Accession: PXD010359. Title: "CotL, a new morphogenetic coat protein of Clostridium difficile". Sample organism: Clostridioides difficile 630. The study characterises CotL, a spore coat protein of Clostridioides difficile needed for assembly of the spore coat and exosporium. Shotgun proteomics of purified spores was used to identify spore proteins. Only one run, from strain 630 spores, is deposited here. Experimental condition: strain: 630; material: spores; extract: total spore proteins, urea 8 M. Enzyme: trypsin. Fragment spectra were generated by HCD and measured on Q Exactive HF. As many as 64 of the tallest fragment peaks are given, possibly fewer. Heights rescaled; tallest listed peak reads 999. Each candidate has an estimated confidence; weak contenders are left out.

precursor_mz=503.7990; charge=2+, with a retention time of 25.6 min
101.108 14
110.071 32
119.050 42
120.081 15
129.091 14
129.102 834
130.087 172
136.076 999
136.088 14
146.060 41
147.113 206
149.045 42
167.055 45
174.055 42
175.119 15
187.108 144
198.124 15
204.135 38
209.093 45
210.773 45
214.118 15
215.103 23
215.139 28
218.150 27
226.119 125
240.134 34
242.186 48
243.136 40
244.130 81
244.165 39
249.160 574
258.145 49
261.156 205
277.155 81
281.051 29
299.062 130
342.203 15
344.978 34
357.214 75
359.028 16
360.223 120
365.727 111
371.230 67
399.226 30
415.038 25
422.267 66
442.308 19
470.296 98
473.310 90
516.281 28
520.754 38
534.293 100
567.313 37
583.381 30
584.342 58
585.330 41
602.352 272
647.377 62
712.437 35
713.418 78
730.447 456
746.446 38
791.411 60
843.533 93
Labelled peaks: 147.113 y1, 261.156 y2, 360.223 y3, 473.310 y4, 602.352 y5, 730.447 y6, 365.727 y6²⁺, 843.533 y7, 422.267 y7²⁺, 277.155 b2, 534.293 b4, 647.377 b5, 746.446 b6, 129.102 y1-H2O, 130.087 y1-NH3, 244.130 y2-NH3, 584.342 y5-H2O, 585.330 y5-NH3, 712.437 y6-H2O, 713.418 y6-NH3, 357.214 y6-NH3²⁺, 516.281 b4-H2O, 249.160 a2, 214.118 internal-VN, 215.139 internal-EI-CO, 240.134 internal-KE-H2O, 242.186 internal-LK, 243.136 internal-EI, 258.145 internal-KE, 342.203 internal-EIV, 371.230 internal-LKE, 470.296 internal-KEIV, 101.108 immonium K, 136.076 immonium Y
Sequence: YLKEIVNK
How sure: 99%
Mods: none
Formula: C47H79N11O13
Theoretical neutral mass: 1005.5859 Da
Precursor error: -2.4 ppm
Intensity explained: 81%
Bonds covered: 7 of 7
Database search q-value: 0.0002
Observed mass: 1005.583 Da
Residues the ladder does not order: none